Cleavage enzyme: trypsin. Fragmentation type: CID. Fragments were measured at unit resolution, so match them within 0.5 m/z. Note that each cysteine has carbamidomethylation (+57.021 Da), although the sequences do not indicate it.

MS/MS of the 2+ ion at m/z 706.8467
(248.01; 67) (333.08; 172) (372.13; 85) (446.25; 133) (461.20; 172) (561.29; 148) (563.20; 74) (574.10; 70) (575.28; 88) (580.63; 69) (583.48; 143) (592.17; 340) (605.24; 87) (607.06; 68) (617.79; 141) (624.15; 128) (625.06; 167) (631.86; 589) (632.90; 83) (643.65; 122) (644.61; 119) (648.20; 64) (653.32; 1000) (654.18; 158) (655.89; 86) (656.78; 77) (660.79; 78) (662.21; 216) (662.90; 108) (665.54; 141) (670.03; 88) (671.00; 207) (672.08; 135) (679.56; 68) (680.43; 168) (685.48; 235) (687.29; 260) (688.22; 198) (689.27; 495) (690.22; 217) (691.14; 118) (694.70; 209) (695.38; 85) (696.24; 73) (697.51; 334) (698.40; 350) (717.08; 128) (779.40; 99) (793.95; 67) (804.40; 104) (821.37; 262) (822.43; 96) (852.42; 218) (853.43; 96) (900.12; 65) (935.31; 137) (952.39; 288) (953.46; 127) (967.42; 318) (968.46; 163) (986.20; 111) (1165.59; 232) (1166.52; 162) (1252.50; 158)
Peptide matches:
  NFAIDFLMGGVSAA (prob. 50%)
  NFALDFLMGGVSAA (prob. 50%)
Peak identities under the best match: 248.01 is y3, 333.08 is b3, 446.25 is b4, 461.20 is y6, 561.29 is b5, 574.10 is y7-H2O, 592.17 is y7, 687.29 is y8-H2O, 697.51 is precursor-H2O²⁺, 804.40 is b7-NH3, 821.37 is b7, 822.43 is b7 13C, 852.42 is y9, 853.43 is y9 13C, 935.31 is b8-NH3, 952.39 is b8, 953.46 is b8 13C, 967.42 is y10, 968.46 is y10 13C, 1165.59 is b11, 1166.52 is b11 13C, 1252.50 is b12